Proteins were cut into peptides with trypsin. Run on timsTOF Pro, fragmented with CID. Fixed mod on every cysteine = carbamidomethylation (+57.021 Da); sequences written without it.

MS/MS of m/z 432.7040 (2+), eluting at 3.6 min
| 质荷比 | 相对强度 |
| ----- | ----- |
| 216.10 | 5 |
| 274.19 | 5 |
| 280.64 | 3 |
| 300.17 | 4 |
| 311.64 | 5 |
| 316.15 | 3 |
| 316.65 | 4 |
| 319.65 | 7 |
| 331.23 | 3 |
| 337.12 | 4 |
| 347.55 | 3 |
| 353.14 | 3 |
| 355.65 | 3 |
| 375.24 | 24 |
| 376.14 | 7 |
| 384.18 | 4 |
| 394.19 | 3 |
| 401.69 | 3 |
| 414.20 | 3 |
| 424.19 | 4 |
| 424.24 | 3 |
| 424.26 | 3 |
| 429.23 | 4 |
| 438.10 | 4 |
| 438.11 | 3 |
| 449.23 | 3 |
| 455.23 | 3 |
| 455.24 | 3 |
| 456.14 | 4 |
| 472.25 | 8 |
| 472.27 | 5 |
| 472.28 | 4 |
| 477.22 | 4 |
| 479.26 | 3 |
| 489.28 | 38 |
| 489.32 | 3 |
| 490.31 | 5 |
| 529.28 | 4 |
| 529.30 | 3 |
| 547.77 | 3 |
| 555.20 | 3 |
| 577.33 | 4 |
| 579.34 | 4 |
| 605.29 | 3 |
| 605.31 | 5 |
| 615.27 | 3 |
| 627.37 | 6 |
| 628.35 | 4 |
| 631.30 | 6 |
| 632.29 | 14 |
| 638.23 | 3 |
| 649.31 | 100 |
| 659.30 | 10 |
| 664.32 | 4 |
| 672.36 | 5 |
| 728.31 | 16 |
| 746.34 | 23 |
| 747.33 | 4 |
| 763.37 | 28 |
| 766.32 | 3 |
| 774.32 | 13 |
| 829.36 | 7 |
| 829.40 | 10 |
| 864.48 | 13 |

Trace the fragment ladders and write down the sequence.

From precursor m/z 432.7040 and charge 2+, the neutral mass comes to 863.393 Da.

The y series goes from the C-terminus, and its starting value is water plus a proton (19.018):
y2 274.19: +255.17 = maybe R + V; order not shown
y3 375.24: +101.05 = T
y4 489.28: +114.04 = N
y5 649.31: +160.03 = C(+57.02)
y6 763.37: +114.06 = N
From the end of the y ladder to the whole peptide (MH+): 101.03 = T

b series | from N-terminus | start H+ (1.007):
b2 216.10: +215.09 = maybe N + T, or Q + S; order not shown
b3 376.14: +160.04 = C(+57.02)

Sequence with mass gaps: TNCNT[255.17 Da].

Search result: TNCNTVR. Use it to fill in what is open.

255.17: VR, 255.170 by calculation
Calculated mass 863.392 Da; observed 863.393 Da.

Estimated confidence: high
Ions assigned: 216.10 (b2) | 274.19 (y2) | 316.15 (y5-H2O^2) | 316.65 (y5-NH3^2) | 375.24 (y3) | 376.14 (b3) | 424.19 (precursor-NH3^2) | 472.25 (y4-NH3) | 489.28 (y4) | 631.30 (y5-H2O) | 632.29 (y5-NH3) | 649.31 (y5) | 746.34 (y6-NH3) | 763.37 (y6)